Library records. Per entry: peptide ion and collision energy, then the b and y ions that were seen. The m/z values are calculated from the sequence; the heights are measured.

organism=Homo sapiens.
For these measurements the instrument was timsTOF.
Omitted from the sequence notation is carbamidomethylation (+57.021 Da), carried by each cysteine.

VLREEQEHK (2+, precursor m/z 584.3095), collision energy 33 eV
[284.172,87] y2
[369.261,65] b3
[498.303,38] b4
[541.273,39] y4
[627.346,78] b5
[755.405,76] b6
[799.358,55] y6
[884.447,100] b7
[955.459,74] y7
[1021.506,49] b8

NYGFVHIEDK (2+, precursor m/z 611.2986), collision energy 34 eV
[262.140,26] y2
[278.114,20] b2
[335.135,38] b3
[391.182,23] y3
[482.203,21] b4
[504.266,16] y4
[581.272,21] b5
[641.325,53] y5
[718.331,12] b6
[740.394,42] y6
[831.415,10] b7
[887.462,12] y7
[944.484,100] y8
[960.457,14] b8
[1075.484,3] b9

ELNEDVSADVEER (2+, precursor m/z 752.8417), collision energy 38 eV
[243.134,36] b2
[304.162,46] y2
[357.177,45] b3
[433.204,33] y3
[486.219,34] b4
[532.273,37] y4
[601.246,16] b5
[647.299,55] y5
[700.315,28] b6
[718.337,64] y6
[787.347,25] b7
[805.369,100] y7
[858.384,14] b8
[904.437,7] y8
[1019.464,38] y9
[1072.479,7] b10
[1148.507,27] y10
[1262.550,19] y11

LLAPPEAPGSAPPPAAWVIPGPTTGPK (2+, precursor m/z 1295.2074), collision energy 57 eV
[227.175,100] b2
[621.361,92] b6
[692.398,93] b7
[754.409,74] y8
[789.451,93] b8
[966.562,38] y10
[1004.541,86] b11
[1101.594,72] b12
[1295.699,62] b14

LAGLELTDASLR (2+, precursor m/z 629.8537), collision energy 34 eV
[242.150,41] b3
[288.203,36] y2
[446.272,100] y4
[484.277,22] b5
[561.299,40] y5
[662.347,41] y6
[775.431,72] y7
[904.473,32] y8
[1074.579,32] y10
[1145.616,26] y11

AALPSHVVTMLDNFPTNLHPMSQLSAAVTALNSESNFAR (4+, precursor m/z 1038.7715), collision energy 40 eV
[393.224,18] y3
[507.267,24] y4
[519.254,32] y9++
[554.773,26] y10++
[594.299,43] y5
[605.297,33] y11++
[618.326,26] b12++
[654.831,19] y12++
[675.348,23] b13++
[723.342,23] y6
[725.868,35] y14++
[748.882,27] b14++
[775.446,12] b8
[797.408,12] b15++
[810.374,24] y7
[847.932,16] b16++
[924.417,100] y8
[961.496,21] b18++
[1030.025,29] b19++
[1037.501,19] y9
[1047.518,21] y20++
[1078.552,17] b20++
[1108.538,23] y10
[1209.586,66] y11
[1235.645,17] b12
[1251.617,13] b23++
[1308.654,10] y12
[1328.661,24] y25++
[1351.675,22] b25++
[1379.691,10] y13
[1387.194,23] b26++
[1422.712,20] b27++
[1472.246,17] b28++
[1537.760,11] y15
[1614.831,14] b31++

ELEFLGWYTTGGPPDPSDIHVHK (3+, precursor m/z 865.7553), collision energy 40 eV
[372.177,96] b3
[383.240,28] y3
[466.751,56] y8++
[519.245,36] b4
[520.299,48] y4
[524.265,49] y9++
[572.791,55] y10++
[621.317,63] y11++
[632.329,49] b5
[633.383,47] y5
[649.828,49] y12++
[678.339,43] y13++
[689.350,53] b6
[728.863,32] y14++
[748.410,32] y6
[779.386,53] y15++
[835.442,29] y7
[860.918,29] y16++
[875.430,44] b7
[932.495,94] y8
[953.958,46] y17++
[982.469,36] y18++
[1038.493,29] b8
[1039.010,100] y19++
[1047.522,29] y9
[1112.545,45] y20++
[1139.541,6] b9
[1144.575,50] y10
[1177.066,58] y21++
[1241.627,46] y11
[1298.649,51] y12

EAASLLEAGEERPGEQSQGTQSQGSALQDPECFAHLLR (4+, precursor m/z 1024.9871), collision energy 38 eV
[472.240,58] b5
[571.792,71] y9++
[585.324,39] b6
[714.367,100] b7
[785.396,50] y13++
[785.404,46] b8
[842.425,70] b9
[857.422,62] y15++
[1028.997,82] y18++
[1100.511,41] b11
[1128.522,90] b22++

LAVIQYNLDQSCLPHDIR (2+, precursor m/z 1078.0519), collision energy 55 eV
[284.197,53] b3
[288.203,53] y2
[397.281,54] b4
[525.340,51] b5
[637.342,100] y5
[688.403,51] b6
[750.426,36] y6
[802.446,40] b7
[910.456,17] y7
[997.488,36] y8
[1125.547,19] y9
[1240.574,14] y10

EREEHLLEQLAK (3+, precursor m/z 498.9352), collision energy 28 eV
[218.150,18] y2
[331.234,23] y3
[341.151,51] b5++
[397.693,30] b6++
[407.755,33] y7++
[415.194,34] b3
[459.293,26] y4
[518.757,24] b8++
[544.236,41] b4
[582.786,49] b9++
[588.335,27] y5
[639.328,27] b10++
[681.295,100] b5
[701.419,46] y6
[794.379,17] b6
[814.503,11] y7
[907.463,39] b7
[1036.506,25] b8
[1164.564,20] b9

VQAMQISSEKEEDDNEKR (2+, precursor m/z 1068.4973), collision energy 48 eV
[299.171,35] b3
[430.212,100] b4
[546.299,25] y4
[558.270,45] b5
[661.326,40] y5
[671.354,21] b6
[845.419,23] b8
[905.396,23] y7
[1034.438,34] y8
[1465.640,22] y12

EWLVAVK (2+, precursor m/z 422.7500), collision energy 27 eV
[246.181,32] y2
[316.129,40] b2
[317.218,70] y3
[416.287,97] y4
[429.213,41] b3
[529.371,100] y5
[599.319,30] b5
[715.450,34] y6

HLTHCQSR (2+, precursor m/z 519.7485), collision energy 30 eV
[251.150,49] b2
[352.198,35] b3
[390.210,36] y3
[550.240,22] y4
[687.299,100] y5
[777.346,7] b6
[788.347,63] y6
[901.431,12] y7